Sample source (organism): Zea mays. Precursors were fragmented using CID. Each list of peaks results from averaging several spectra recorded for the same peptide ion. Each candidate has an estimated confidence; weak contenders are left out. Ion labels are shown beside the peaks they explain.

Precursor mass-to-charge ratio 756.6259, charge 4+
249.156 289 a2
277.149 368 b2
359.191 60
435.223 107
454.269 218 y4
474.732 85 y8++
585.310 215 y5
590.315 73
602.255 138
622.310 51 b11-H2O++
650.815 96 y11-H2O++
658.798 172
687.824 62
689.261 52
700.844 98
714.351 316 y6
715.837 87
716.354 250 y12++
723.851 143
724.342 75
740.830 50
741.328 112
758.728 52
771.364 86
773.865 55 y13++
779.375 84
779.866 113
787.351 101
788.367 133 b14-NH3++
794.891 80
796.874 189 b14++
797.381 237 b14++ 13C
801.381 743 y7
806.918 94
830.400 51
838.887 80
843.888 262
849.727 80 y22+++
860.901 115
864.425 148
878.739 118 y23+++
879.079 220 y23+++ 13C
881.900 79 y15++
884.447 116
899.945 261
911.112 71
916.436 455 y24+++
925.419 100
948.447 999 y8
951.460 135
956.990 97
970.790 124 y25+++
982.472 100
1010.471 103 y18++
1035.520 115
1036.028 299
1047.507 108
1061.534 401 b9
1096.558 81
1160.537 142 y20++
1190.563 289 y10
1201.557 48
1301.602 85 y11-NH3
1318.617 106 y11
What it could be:
  LYISNLHYGVTSEDLQELFSEMGHLK (99%)
Elemental formula: C136H207N33O43S; Explained intensity: 62%